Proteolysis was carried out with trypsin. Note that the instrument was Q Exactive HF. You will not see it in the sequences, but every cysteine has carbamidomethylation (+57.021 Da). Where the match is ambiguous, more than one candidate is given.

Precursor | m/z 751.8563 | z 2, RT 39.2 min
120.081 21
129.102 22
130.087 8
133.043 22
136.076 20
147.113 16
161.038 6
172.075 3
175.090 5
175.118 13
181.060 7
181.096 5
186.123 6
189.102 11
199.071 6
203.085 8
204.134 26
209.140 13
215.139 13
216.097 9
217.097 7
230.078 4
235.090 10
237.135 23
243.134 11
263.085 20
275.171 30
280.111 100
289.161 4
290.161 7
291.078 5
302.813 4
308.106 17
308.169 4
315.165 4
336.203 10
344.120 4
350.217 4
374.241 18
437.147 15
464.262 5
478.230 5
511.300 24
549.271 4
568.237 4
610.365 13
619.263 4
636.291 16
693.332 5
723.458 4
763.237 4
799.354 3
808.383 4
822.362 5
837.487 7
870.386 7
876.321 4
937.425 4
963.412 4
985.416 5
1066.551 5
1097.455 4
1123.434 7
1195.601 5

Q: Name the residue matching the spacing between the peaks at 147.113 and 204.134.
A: Gap of 57.021 observed, consistent with residue mass 57.021 for glycine (G).

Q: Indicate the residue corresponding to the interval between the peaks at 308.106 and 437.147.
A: The match is glutamate (E): gap 129.041, residue mass 129.043.

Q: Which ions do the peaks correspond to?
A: 147.11: y1 +K, 204.13: y2 +G, 275.17: y3 +A, 374.24: y4 +V, 511.30: y5 +H, 610.37: y6 +V, 723.46: y7 +I, 837.49: y8 +N, 1066.55: y10 +ND, 1195.60: y11 +E, 308.11: b2 +CF, 437.15: b3 +E, 129.10: y1-H2O, 130.09: y1-NH3, 186.12: y2-H2O, 763.24: b6-NH3, 876.32: b7-NH3, 133.04: a1, 280.11: a2, 209.14: int(VH-CO), 230.08: int(ND), 237.14: int(VH), 308.17: int(HVA), 336.20: int(VHV), 344.12: int(NDN), 350.22: int(IVH), 464.26: int(NIVH), 120.08: imm(F)

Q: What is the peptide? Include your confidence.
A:
* CFENDNIVHVAGK: 99%